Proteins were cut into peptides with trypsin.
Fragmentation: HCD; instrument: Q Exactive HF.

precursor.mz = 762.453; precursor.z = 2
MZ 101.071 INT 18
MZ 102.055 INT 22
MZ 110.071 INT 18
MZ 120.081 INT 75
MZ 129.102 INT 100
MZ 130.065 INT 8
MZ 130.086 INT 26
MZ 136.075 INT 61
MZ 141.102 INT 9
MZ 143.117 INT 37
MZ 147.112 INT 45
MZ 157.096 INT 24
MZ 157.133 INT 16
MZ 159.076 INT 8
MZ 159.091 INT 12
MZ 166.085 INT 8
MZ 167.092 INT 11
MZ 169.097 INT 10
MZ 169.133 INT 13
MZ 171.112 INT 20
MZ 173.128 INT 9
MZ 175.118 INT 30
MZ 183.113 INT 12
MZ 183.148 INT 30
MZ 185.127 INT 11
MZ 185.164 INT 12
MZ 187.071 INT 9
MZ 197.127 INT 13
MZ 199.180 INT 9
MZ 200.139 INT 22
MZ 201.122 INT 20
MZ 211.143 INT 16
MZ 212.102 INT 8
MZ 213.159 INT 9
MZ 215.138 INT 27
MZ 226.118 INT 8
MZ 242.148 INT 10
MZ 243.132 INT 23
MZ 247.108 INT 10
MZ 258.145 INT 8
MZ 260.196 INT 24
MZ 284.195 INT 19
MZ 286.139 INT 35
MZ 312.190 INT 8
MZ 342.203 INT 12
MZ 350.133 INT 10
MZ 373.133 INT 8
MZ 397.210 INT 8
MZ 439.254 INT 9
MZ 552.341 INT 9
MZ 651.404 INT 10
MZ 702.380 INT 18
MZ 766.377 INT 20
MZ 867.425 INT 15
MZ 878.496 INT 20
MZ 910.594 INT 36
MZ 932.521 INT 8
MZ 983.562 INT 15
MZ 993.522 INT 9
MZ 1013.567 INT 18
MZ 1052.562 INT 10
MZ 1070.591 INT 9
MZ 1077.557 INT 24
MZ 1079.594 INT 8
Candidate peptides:
1. IEGDAKPVLELVLK (fairly high)
Modifications: none; Chemical formula: C70H122N16O21; Backbone bonds with an ion: 5 of 13; Measured neutral mass: 1522.891 Da
Ion assignments: [(147.112, "y1"), (260.196, "y2"), (910.594, "y8"), (243.132, "b2"), (1052.562, "b10"), (129.102, "y1-H2O"), (130.086, "y1-NH3"), (397.210, "b8-NH3^2"), (215.138, "a2"), (102.055, "immonium E")]